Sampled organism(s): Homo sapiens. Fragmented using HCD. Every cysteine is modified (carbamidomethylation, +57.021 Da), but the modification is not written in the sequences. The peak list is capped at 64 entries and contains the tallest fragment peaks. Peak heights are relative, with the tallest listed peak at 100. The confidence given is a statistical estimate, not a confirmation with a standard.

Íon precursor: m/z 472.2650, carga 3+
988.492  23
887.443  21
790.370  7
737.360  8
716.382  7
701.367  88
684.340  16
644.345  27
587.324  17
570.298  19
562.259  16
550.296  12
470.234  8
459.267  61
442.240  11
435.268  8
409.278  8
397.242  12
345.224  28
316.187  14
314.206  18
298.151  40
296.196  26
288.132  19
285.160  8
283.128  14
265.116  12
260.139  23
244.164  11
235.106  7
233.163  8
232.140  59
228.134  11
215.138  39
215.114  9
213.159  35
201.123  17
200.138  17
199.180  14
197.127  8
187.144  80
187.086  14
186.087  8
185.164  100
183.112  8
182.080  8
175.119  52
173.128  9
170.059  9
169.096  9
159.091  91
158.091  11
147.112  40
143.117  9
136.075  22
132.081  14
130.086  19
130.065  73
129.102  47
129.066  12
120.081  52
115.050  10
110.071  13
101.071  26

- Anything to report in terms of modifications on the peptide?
  No, nothing to report.

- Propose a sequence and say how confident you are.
    IVTITWGGQNIGR (prob. 0.99)

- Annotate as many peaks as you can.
  immonium Q (101.071) | int(GG) (115.050) | y1-NH3 (158.091) | immonium W (159.091) | int(VT-CO) (173.128) | y1 (175.119) | int(VT-H2O) (183.112) | a2 (185.164) | int(GQ) (186.087) | int(TI-CO) (187.144) | int(TI-H2O) (197.127) | int(NI-CO) (200.138) | int(VT) (201.123) | b2 (213.159) | y2-NH3 (215.114) | int(TI) (215.138) | int(NI) (228.134) | y2 (232.140) | int(TW-CO) (260.139) | int(TW) (288.132) | b3-H2O (296.196) | b3 (314.206) | int(TIT) (316.187) | y3 (345.224) | b4-H2O (409.278) | y4-NH3 (442.240) | y4 (459.267) | y5-NH3 (570.298) | y5 (587.324) | y6 (644.345) | y7-NH3 (684.340) | y7 (701.367) | y8 (887.443) | y9 (988.492)

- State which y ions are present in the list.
  y1, y2, y3, y4, y5, y6, y7, y8 and y9.

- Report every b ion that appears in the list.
  b2 and b3.